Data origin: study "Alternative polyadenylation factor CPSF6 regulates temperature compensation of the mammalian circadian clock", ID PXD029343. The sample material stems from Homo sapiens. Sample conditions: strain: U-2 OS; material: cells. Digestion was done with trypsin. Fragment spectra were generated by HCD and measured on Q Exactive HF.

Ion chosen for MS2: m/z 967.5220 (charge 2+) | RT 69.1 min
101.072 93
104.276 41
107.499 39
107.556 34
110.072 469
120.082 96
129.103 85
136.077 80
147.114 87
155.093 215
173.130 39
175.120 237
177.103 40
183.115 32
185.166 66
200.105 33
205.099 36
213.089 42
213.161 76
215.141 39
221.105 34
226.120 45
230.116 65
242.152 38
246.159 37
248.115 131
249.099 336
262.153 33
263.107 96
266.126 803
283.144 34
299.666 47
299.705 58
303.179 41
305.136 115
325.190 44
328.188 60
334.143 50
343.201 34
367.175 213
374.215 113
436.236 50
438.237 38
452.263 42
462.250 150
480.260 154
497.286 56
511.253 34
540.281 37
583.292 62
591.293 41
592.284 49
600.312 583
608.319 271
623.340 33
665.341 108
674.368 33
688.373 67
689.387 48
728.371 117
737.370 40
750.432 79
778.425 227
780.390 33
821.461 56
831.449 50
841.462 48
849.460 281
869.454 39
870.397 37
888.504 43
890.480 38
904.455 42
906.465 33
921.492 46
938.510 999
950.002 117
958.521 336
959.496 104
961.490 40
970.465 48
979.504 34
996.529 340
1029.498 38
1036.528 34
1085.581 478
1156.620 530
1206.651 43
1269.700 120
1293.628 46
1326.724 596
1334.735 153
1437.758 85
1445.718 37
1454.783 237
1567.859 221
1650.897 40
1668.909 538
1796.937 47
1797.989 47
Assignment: HQTLQGLAFPLQPEAQR (confident, 99%)
Modified residues: none; Formula: C86H136N26O25; Monoisotopic mass: 1933.0170 Da; Mass error: +6.4 ppm; Share of listed intensity explained: 78%; Bonds covered: 14 of 16; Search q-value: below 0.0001; Taxon: Homo sapiens; Neutral mass: 1933.029 Da; Stretches of unproven order: H1-Q2, P13-E14
Annotated peaks: 101.072 (Q immonium) | 110.072 (H immonium) | 120.082 (F immonium) | 175.120 (y1) | 200.105 (internal AQ) | 215.141 (internal TL) | 226.120 (internal QP) | 230.116 (internal QT) | 242.152 (internal LQ) | 248.115 (b2-H2O) | 249.099 (b2-NH3) | 266.126 (b2) | 303.179 (y2) | 325.190 (internal QTL-H2O) | 343.201 (internal QTL) | 367.175 (b3) | 374.215 (y3) | 452.263 (a4) | 462.250 (b4-H2O) | 480.260 (b4) | 583.292 (y5-NH3) | 591.293 (b5-NH3) | 600.312 (y5) | 608.319 (b5) | 665.341 (b6) | 728.371 (y6) | 750.432 (a7) | 778.425 (b7) | 831.449 (b8-H2O) | 841.462 (y7) | 849.460 (b8) | 890.480 (y16-NH3 2+) | 921.492 (y8-NH3) | 938.510 (y8) | 958.521 (parent-H2O 2+) | 979.504 (b9-NH3) | 996.529 (b9) | 1085.581 (y9) | 1156.620 (y10) | 1269.700 (y11) | 1326.724 (y12) | 1334.735 (b12) | 1437.758 (y13-NH3) | 1454.783 (y13) | 1567.859 (y14) | 1650.897 (y15-H2O) | 1668.909 (y15)